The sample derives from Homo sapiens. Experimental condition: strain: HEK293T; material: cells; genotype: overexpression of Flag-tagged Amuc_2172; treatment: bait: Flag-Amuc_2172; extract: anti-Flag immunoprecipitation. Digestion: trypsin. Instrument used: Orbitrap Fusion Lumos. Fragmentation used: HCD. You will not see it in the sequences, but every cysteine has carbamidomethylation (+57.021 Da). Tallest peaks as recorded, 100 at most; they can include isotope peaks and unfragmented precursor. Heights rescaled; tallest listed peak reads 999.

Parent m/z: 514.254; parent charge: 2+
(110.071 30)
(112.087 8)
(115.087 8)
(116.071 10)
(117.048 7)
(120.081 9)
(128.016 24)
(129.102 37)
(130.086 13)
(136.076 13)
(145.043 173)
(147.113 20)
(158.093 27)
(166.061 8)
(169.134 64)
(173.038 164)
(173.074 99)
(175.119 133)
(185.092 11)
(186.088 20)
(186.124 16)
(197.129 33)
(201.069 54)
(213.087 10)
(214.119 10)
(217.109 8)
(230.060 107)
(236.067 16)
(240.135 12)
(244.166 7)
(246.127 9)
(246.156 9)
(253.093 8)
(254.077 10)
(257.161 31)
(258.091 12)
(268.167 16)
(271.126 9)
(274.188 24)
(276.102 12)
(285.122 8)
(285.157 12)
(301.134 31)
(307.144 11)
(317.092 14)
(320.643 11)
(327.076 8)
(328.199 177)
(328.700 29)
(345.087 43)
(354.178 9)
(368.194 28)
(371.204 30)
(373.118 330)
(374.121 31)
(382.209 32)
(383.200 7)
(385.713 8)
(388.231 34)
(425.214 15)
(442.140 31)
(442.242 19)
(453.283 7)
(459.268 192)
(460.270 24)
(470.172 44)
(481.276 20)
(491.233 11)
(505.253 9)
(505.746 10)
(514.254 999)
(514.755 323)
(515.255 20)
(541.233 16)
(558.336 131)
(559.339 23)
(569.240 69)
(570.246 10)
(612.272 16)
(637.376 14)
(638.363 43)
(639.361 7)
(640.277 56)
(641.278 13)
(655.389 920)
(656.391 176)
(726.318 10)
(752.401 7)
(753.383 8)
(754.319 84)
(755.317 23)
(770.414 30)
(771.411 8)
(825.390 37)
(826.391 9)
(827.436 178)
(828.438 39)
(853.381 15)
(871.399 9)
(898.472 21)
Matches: none found
Measured neutral mass: 1026.493 Da